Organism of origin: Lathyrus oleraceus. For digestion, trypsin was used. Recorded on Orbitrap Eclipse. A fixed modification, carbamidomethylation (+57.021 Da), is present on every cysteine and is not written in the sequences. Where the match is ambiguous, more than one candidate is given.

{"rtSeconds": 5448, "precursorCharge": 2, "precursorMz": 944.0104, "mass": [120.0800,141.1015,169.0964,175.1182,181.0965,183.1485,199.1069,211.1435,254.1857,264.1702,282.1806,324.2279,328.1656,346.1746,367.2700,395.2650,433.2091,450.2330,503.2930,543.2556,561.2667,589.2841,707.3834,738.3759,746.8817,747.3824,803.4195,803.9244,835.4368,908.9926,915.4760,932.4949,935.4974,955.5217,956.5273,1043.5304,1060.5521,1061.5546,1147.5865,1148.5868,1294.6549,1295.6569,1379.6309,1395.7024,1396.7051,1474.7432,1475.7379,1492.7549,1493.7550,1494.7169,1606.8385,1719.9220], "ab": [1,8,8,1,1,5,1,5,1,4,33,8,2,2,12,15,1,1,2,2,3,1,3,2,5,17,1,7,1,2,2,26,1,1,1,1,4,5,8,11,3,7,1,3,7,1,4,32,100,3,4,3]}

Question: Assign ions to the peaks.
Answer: 175.1182 (y(1)) | 503.2930 (y(4)) | 707.3834 (y(6)) | 835.4368 (y(7)) | 932.4949 (y(8)) | 1060.5521 (y(9)) | 1147.5865 (y(10)) | 1294.6549 (y(11)) | 1395.7024 (y(12)) | 1492.7549 (y(13)) | 746.8817 (y(13)++) | 803.4195 (y(14)++) | 169.0964 (b(2)) | 282.1806 (b(3)) | 395.2650 (b(4)) | 955.5217 (b(9)) | 915.4760 (y(8)-NH3) | 1043.5304 (y(9)-NH3) | 1474.7432 (y(13)-H2O) | 1475.7379 (y(13)-NH3) | 264.1702 (b(3)-H2O) | 141.1015 (a(2)) | 254.1857 (a(3)) | 367.2700 (a(4)) | 935.4974 (precursor-NH3++) | 181.0965 (int PT-H2O) | 183.1485 (int PL-CO) | 199.1069 (int PT) | 211.1435 (int PL) | 324.2279 (int PLL) | 328.1656 (int PTF-H2O) | 346.1746 (int PTF) | 433.2091 (int PTFS) | 561.2667 (int PTFSQ) | 120.0800 (imm(F)) | 956.5273 (b(9) iso1) | 1061.5546 (y(9) iso1) | 1148.5868 (y(10) iso1)

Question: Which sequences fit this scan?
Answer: APLLPTFSQPQGFSLQR (99%)